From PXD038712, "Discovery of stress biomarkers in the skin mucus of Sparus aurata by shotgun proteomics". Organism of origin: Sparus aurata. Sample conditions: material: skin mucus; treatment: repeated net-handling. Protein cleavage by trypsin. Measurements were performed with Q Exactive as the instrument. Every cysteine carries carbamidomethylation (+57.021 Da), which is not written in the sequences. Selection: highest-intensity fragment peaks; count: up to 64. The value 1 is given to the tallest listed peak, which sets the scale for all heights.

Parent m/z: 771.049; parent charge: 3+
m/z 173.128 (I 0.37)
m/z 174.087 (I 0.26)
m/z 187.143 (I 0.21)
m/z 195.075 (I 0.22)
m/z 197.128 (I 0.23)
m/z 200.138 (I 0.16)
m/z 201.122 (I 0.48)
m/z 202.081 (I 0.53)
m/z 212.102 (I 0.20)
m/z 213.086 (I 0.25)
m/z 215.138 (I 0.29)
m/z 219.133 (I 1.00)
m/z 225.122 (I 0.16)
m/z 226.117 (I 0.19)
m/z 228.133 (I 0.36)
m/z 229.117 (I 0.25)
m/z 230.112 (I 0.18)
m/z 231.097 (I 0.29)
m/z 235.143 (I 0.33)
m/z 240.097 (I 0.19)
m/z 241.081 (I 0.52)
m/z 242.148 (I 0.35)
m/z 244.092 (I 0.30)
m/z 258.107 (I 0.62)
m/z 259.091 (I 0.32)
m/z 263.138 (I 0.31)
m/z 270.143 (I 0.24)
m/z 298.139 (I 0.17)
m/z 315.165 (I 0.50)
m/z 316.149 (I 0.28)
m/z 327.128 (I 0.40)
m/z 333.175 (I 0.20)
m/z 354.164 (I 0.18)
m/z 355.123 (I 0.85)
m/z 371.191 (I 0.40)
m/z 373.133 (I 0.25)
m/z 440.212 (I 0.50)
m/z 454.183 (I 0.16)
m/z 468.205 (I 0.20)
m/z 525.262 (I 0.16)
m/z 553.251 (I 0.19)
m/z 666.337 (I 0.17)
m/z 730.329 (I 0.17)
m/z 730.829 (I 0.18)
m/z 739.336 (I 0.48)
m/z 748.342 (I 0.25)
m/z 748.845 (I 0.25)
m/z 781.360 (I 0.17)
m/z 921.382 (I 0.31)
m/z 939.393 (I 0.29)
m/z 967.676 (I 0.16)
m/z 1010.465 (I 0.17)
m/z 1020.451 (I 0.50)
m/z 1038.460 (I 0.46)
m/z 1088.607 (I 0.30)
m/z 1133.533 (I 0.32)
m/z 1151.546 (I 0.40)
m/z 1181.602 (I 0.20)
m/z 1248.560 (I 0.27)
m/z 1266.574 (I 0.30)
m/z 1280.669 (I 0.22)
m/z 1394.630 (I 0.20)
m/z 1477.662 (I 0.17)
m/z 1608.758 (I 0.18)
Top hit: EENLGMHQVLDQTLQELNSL
Est. probability: 99%
Alternative assignments: none close
PTMs: none | Elemental formula: C97H159N27O36S | Intensity explained: 73% | Backbone bonds with an ion: 11 of 19 | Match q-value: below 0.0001 | From protein: Tropomyosin 4a (TPM4, A0A671VL41) | Location: 265-284 | Organism: Sparus aurata | Measured neutral mass: 2310.125 Da
Interpreted peaks: 219.133 -> y2 | 333.175 -> y3 | 259.091 -> b2 | 373.133 -> b3 | 939.393 -> b8 | 1038.460 -> b9 | 1151.546 -> b10 | 1266.574 -> b11 | 1394.630 -> b12 | 748.342 -> b13++ | 1608.758 -> b14 | 201.122 -> y2-H2O | 315.165 -> y3-H2O | 316.149 -> y3-NH3 | 241.081 -> b2-H2O | 355.123 -> b3-H2O | 468.205 -> b4-H2O | 921.382 -> b8-H2O | 1020.451 -> b9-H2O | 1133.533 -> b10-H2O | 1248.560 -> b11-H2O | 1477.662 -> b13-H2O | 739.336 -> b13-H2O++ | 231.097 -> a2 | 1010.465 -> a9 | 174.087 -> int. NS-CO | 187.143 -> int. TL-CO | 197.128 -> int. TL-H2O | 200.138 -> int. NL-CO | 202.081 -> int. NS | 212.102 -> int. QT-H2O | 215.138 -> int. TL | 228.133 -> int. NL | 229.117 -> int. LD | 230.112 -> int. QT | 240.097 -> int. QE-H2O | 242.148 -> int. LQ | 244.092 -> int. EN | 258.107 -> int. QE | 371.191 -> int. LQE | 454.183 -> int. GMHQ | 748.845 -> b13++ iso1